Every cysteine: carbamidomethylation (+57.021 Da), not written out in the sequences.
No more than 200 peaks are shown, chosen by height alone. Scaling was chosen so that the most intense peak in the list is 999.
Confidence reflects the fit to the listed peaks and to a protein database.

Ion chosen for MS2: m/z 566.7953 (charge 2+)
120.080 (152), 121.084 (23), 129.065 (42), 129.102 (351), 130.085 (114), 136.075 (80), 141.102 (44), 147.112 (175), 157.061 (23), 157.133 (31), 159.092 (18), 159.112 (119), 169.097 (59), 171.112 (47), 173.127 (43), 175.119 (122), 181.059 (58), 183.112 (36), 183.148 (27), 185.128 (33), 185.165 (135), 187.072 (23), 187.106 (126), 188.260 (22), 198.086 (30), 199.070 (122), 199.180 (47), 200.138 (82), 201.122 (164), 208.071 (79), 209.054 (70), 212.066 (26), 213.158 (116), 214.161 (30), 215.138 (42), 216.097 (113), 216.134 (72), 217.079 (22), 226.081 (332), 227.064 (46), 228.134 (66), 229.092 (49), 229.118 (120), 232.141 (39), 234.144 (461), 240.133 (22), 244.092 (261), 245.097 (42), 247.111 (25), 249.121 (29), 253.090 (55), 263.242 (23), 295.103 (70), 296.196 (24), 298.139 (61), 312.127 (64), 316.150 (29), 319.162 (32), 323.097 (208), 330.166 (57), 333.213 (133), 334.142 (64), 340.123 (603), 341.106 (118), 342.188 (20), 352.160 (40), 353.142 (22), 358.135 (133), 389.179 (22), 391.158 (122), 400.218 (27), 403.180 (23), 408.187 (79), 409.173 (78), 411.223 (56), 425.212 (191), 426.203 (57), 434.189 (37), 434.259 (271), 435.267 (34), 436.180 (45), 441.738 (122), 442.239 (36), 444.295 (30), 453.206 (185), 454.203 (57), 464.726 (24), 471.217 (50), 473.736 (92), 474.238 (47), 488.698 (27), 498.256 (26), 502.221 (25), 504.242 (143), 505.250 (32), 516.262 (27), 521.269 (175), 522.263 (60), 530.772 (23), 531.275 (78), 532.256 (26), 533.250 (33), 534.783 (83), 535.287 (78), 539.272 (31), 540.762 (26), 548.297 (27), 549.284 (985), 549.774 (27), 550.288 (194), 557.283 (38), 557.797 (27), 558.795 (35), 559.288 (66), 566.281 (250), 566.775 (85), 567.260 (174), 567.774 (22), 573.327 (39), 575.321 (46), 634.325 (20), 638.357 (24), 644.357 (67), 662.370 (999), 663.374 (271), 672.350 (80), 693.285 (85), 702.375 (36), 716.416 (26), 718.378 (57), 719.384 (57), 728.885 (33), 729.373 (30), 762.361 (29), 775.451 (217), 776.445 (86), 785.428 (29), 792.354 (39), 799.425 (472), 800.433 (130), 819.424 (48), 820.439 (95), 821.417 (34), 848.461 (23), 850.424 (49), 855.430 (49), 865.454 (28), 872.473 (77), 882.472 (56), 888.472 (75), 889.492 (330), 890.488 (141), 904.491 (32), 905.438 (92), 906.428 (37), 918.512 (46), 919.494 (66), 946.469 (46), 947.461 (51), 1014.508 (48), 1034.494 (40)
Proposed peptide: ENNLIDTVSK
Confidence in the match: 0.99
PTMs: none; Mass error: -1.0 ppm; Bonds covered: 8 of 9; Protein: Protein asunder (ints-13, O44500); Location: 313-322; Species: Caenorhabditis elegans
Identified fragments:
- 129.102: y1-18
- 130.085: y1-17
- 147.112: y1
- 159.112: int. VS-28
- 169.097: int. VS-18
- 173.127: int. TV-28
- 183.112: int. TV-18
- 187.106: int. VS
- 199.070: int. DT-18
- 200.138: int. NL-28
- 201.122: int. TV
- 216.097: a2
- 216.134: y2-18
- 217.079: int. DT
- 226.081: b2-18
- 227.064: b2-17
- 228.134: int. NL
- 229.092: int. NN
- 229.118: int. ID
- 234.144: y2
- 244.092: b2
- 245.097: b2+i
- 298.139: int. DTV-18
- 316.150: int. DTV
- 330.166: int. IDT
- 333.213: y3
- 340.123: b3-18
- 341.106: b3-17
- 358.135: b3
- 403.180: int. DTVS
- 434.259: y4
- 453.206: b4-18
- 471.217: b4
- 531.275: y5-18
- 532.256: y5-17
- 549.284: y5
- 550.288: y5+i
- 644.357: y6-18
- 662.370: y6
- 663.374: y6+i
- 775.451: y7
- 872.473: y8-17
- 889.492: y8
- 890.488: y8+i

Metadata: The biological source of the sample is Caenorhabditis elegans. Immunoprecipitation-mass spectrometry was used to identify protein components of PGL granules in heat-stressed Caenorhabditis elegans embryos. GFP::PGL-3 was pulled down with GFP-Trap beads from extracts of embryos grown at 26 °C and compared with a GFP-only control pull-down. Peptides were produced with trypsin as the protease. Precursors were fragmented using HCD; instrument: Orbitrap Exploris 480.